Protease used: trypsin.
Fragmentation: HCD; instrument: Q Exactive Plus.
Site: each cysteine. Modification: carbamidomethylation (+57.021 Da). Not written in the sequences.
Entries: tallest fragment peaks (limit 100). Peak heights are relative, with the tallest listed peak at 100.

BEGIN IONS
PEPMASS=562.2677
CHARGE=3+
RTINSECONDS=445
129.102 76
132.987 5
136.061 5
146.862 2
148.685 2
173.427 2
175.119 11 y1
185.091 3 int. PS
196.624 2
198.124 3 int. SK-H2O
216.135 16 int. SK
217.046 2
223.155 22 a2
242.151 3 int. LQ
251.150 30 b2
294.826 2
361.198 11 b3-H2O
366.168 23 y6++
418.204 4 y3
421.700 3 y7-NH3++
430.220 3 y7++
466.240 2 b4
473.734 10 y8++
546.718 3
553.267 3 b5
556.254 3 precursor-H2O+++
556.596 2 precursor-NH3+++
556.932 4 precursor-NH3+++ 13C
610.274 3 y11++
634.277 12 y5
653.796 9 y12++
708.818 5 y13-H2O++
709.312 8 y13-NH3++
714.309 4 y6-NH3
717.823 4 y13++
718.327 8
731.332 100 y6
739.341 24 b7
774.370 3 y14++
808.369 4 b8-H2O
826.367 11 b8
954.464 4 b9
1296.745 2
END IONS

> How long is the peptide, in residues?
It has 15 residues.

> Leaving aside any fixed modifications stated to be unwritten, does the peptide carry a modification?
Modifications to report: none.

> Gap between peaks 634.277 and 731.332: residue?
Gap of 97.055 observed, consistent with residue mass 97.053 for proline (P).

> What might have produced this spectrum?
- HLQSSADSKPSEQDR 99%

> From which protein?
Ankyrin repeat protein 1 (GL50803_0040390, A8B7M2, Giardia intestinalis), residues 729 to 743.